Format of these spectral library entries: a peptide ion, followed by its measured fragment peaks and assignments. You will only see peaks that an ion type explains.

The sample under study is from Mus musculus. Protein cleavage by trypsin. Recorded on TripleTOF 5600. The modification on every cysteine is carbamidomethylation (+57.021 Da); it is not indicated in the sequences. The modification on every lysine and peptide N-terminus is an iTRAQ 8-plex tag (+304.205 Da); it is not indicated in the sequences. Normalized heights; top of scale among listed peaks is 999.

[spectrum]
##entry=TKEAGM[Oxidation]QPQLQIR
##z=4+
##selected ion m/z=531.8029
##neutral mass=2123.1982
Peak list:
1095.6598   675 [b5]
1038.6404   208 [b4]
865.5002   193 [y7-NH3]
838.5499   248 [b2]
754.4591   999 [y6]
657.4097   284 [y5]
640.3774   208 [y5-NH3]
529.3458   420 [y4]
484.2959   301 [b3^2]
416.2647   240 [y3]
288.2038   179 [y2]
271.1734   145 [y2-NH3]
175.1170   960 [y1]
158.0911   255 [y1-NH3]
Probability correct: 0.99

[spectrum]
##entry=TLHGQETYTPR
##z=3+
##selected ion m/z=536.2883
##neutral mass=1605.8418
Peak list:
970.5398   85 [b6]
951.4430   291 [y8]
934.4153   63 [y8-NH3]
894.4356   167 [y7]
877.3997   70 [y7-NH3]
766.3791   125 [y6]
713.4265   127 [b4]
656.4121   63 [b3]
637.3252   245 [y5]
519.3464   523 [b2]
501.3347   176 [b2-H2O]
406.2549   365 [b1]
373.2224   58 [y3]
328.7094   92 [b3^2]
305.2114   91 [whole tag]
272.1768   84 [y2]
255.1490   247 [y2-NH3]
195.0867   91 [int HG]
186.0868   70 [int GQ]
175.1163   105 [y1]
136.0775   170 [immonium Y]
110.0712   999 [immonium H]
Probability correct: 0.99

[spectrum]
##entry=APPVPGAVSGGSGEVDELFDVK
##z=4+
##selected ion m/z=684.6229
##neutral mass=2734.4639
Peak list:
993.6120   33 [b8]
925.5635   29 [y5]
894.5374   43 [b7]
812.4797   112 [y4]
669.4214   324 [b4]
665.4120   180 [y3]
641.4249   98 [a4]
570.3583   27 [b3]
550.3849   178 [y2]
473.3056   58 [b2]
451.3182   342 [y1]
448.2548   36 [int PPVPG]
412.2205   31 [int PGAVS]
376.2491   999 [b1]
348.2530   55 [a1]
344.1417   29 [int EVD]
305.2117   94 [whole tag]
263.1033   41 [int FD]
226.1199   270 [int PGA]
187.1085   28 [int VS]
187.0727   48 [int GE]
155.0821   186 [int PG]
145.0598   29 [int SG]
Probability correct: 0.99

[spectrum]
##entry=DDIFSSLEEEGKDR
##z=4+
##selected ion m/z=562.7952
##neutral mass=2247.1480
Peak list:
1453.7542   90 [y10]
1166.5837   58 [y7]
795.4169   69 [b4]
779.4710   76 [y4]
648.3552   247 [b3]
535.2650   999 [b2]
420.2361   294 [b1]
175.1177   242 [y1]
158.0927   69 [y1-NH3]
Probability correct: 0.99

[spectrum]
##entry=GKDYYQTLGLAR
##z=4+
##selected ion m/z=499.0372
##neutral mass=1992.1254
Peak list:
1446.7760   60 [b7-H2O]
1363.7356   65 [b6]
1235.6753   109 [b5]
1207.6814   100 [a5]
1072.6143   336 [b4]
1044.6212   97 [a4]
909.5571   994 [b3]
794.5244   69 [b2]
758.4531   146 [y7]
741.4278   165 [y7-NH3]
740.4362   109 [y7-H2O]
630.3920   436 [y6]
529.3472   305 [y5]
416.2620   690 [y4]
399.2384   78 [y4-NH3]
362.2321   132 [b1]
359.2403   78 [y3]
342.2142   35 [y3-NH3]
246.1563   62 [y2]
229.1283   180 [y2-NH3]
175.1184   244 [y1]
171.1116   85 [int LG]
158.0912   101 [y1-NH3]
143.1157   92 [int LG-CO]
136.0752   999 [immonium Y]
Probability correct: 0.99